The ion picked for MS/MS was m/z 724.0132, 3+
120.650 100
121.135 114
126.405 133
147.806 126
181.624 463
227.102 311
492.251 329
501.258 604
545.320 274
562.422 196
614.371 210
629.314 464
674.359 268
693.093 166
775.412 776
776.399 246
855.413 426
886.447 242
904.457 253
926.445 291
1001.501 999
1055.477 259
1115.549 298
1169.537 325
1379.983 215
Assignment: KEEIEPEAENPETEAWLR
P(correct): 99%
Molecular formula: C94H144N24O35
Precursor neutral mass: 2169.018 Da
Peak identities: 1001.50: y8 | 775.41: y6 | 501.26: y8²⁺ | 629.31: b5 | 855.41: b7 | 492.25: y8-H2O²⁺ | 1169.54: b10 | 227.10: int EP | 1115.55: y9 | 926.45: b8 | 545.32: y4 | 674.36: y5 | 1055.48: b9 | 904.46: y7 | 886.45: y7-H2O

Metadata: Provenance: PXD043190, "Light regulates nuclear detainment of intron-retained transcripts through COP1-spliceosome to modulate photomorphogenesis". The material is from Arabidopsis thaliana. Cleaved with trypsin. Mass spectrometer Orbitrap Fusion, fragmentation HCD.